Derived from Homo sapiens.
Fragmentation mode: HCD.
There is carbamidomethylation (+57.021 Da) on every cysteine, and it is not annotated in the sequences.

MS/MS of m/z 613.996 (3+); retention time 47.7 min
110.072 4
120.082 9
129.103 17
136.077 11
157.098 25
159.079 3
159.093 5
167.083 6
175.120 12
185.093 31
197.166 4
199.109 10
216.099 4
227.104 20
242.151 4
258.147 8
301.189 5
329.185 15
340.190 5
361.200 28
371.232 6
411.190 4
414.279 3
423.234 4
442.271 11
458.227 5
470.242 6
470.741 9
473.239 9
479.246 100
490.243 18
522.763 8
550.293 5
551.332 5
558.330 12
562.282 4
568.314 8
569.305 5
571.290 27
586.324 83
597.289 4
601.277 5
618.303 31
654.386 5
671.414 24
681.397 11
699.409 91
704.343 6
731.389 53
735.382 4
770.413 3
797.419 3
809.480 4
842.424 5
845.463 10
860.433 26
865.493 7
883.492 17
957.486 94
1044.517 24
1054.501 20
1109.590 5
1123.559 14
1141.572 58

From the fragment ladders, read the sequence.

The precursor at m/z 613.996, charge 3+, has a neutral mass of 1838.966 Da.

Beginning at water plus a proton (19.018), read the y ions from the C-terminus:
y1 175.120: +156.102 = R
y2 361.200: +186.080 = W
y3 490.243: +129.043 = E
y4 618.303: +128.060 = Q
y5 731.389: +113.086 = L/I
y6 860.433: +129.044 = E
y7 957.486: +97.053 = P
y8 1044.517: +87.031 = S
y9 1141.572: +97.055 = P
Spacing between the final y ion and MH+: 698.40 = an unassigned stretch

b series read N-terminus first; origin at a proton (1.007):
b2 258.147: +257.140 = possibly E + K, or R + T
b 473.239: +215.092 = possibly N + T, or Q + S
b 586.324: +113.085 = L/I
b 699.409: +113.085 = L/I
b 883.492: +184.083 = possibly P + S
b 1109.590: +226.098 = possibly E + P

What the steps support is [257.140 Da][215.092 Da]LLPSPELQEWR; they leave the rest open. Read L as L or I.

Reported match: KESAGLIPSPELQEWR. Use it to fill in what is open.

The gap of 257.140 is KE, calculated 257.138.
The gap of 215.092 is SAG, calculated 215.091.
Whole peptide: calculated 1838.953 Da, measured 1838.966.

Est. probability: 99%
Annotation: y1 = 175.120; y2 = 361.200; y3 = 490.243; y4 = 618.303; y5 = 731.389; y6 = 860.433; y7 = 957.486; y7²⁺ = 479.246; y8 = 1044.517; y8²⁺ = 522.763; y9 = 1141.572; y9²⁺ = 571.290; b2 = 258.147; b5 = 473.239; b6 = 586.324; b7 = 699.409; b9 = 883.492; b11 = 1109.590; y4-NH3 = 601.277; y6-H2O = 842.424; y7-H2O²⁺ = 470.242; y9-H2O = 1123.559; y9-H2O²⁺ = 562.282; b6-H2O = 568.314; b7-H2O = 681.397; a6 = 558.330; a7 = 671.414; int PS-CO = 157.098; int SA = 159.079; int PS-H2O = 167.083; int PS = 185.093; int PE-CO = 199.109; int SAG = 216.099; int PE = 227.104; int LQ = 242.151; int SAGL = 329.185; int PEL = 340.190; int PSPE = 411.190; int PELQE = 597.289; W immonium = 159.093